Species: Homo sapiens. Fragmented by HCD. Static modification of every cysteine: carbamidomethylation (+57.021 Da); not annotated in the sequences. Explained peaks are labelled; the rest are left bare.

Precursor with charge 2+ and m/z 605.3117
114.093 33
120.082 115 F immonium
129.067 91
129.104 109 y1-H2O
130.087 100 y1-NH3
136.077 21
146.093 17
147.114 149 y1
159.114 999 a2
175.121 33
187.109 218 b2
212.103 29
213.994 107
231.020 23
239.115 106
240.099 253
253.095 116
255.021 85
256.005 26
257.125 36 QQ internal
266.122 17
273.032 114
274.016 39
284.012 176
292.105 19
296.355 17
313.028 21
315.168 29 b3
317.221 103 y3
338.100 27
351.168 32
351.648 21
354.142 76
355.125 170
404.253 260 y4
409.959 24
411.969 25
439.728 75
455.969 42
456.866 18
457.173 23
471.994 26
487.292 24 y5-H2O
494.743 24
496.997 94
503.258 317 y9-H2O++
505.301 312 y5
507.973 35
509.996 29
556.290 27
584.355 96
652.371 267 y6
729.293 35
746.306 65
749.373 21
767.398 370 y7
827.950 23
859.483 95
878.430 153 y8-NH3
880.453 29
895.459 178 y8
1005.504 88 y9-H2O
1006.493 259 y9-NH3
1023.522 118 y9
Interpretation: SVQQDFTSGLK 99%
Modified residues: none; Backbone bonds with an ion: 8 of 10; Species: Homo sapiens; Measured neutral mass: 1208.609 Da; Order not shown by the fragments: S1-V2, G9-L10